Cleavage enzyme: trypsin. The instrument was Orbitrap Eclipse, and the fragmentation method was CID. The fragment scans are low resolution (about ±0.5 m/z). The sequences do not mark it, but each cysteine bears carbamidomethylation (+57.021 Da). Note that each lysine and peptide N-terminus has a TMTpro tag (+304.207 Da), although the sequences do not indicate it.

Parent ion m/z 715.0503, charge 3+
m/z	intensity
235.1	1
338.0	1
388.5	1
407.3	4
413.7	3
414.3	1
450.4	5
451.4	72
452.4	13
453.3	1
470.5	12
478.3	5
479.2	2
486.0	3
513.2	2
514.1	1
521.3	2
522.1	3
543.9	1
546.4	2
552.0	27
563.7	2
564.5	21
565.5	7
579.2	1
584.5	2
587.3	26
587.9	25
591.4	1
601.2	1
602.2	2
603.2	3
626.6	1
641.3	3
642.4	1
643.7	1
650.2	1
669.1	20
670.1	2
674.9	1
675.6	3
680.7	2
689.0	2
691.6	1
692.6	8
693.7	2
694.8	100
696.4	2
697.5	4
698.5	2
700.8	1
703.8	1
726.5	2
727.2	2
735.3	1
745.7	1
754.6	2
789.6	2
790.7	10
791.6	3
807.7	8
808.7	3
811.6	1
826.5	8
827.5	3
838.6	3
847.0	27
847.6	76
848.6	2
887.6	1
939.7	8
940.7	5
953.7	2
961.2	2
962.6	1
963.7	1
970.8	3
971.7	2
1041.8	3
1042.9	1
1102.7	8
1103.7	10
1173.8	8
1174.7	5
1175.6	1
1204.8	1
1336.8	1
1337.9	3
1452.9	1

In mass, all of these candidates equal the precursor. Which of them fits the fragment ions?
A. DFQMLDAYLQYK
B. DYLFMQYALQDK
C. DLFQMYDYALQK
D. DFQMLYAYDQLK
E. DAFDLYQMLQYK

D, namely DFQMLYAYDQLK.

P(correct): 0.99
Fragment ions: 451.4 y1; 452.4 y1 iso1; 470.5 b5++; 486.0 y5++; 552.0 b6++; 564.5 y2; 565.5 y2 iso1; 587.3 b7++; 603.2 y7++; 669.1 b8++; 675.6 y3-NH3; 692.6 y3; 693.7 y3 iso1; 790.7 b10++; 807.7 y4; 808.7 y4 iso1; 826.5 b4; 827.5 b4 iso1; 847.0 b11++; 939.7 b5; 940.7 b5 iso1; 970.8 y5; 971.7 y5 iso1; 1041.8 y6; 1042.9 y6 iso1; 1102.7 b6; 1173.8 b7; 1174.7 b7 iso1